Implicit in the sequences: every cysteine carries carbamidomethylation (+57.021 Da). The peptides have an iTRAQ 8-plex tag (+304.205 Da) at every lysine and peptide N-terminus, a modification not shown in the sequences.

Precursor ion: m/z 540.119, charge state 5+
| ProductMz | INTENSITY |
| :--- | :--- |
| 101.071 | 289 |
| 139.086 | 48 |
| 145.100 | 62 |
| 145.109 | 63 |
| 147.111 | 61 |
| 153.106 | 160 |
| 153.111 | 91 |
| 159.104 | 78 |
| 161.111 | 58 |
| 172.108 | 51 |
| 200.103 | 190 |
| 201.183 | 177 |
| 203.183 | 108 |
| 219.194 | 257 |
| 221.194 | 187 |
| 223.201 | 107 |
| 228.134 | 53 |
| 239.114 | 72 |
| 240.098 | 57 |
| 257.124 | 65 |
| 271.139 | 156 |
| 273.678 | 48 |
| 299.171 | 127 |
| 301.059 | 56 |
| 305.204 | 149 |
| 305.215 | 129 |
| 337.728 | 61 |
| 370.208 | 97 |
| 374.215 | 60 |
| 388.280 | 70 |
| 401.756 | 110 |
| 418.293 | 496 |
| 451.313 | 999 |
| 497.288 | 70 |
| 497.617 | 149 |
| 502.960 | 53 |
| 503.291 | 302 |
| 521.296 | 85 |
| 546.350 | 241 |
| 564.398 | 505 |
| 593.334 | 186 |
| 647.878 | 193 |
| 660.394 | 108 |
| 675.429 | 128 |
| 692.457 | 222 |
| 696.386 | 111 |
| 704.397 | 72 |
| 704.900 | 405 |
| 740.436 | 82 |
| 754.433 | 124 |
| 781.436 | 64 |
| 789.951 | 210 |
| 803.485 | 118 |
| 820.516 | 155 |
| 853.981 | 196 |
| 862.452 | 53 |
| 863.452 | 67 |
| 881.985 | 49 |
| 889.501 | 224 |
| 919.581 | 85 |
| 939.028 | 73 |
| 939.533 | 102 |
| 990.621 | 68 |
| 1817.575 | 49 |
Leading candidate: LQNSDKNVAQAVQQLK
Estimated probability: 99%
Modifications: only the fixed ones; Molecular formula: C96[13C]21H202N33[15N]3O35; Intensity explained: 65%; Backbone bonds with an ion: 14 of 15; Precursor neutral mass: 2695.559 Da
Peak annotations: 101.071 (imm Q) | 172.108 (int(AQ-28)) | 200.103 (int(AQ)) | 228.134 (int(VQ)) | 257.124 (int(QQ)) | 271.139 (int(AQA)) | 299.171 (int(VAQ)) | 305.215 (whole tag) | 370.208 (int(QQL)) | 418.293 (b1) | 451.313 (y1) | 546.350 (b2) | 564.398 (y2) | 647.878 (b6^2) | 660.394 (b3) | 675.429 (y3-17) | 692.457 (y3) | 696.386 (b7-17^2) | 704.900 (b7^2) | 754.433 (b8^2) | 781.436 (b9-17^2) | 789.951 (b9^2) | 803.485 (y4-17) | 820.516 (y4) | 853.981 (b10^2) | 862.452 (b5) | 889.501 (b11^2) | 919.581 (y5) | 939.028 (b12^2) | 939.533 (b12^2+i) | 990.621 (y6)

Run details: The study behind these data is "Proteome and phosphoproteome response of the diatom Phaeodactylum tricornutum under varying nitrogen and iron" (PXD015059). Organism of origin: Phaeodactylum tricornutum. Instrument: LTQ Orbitrap Velos.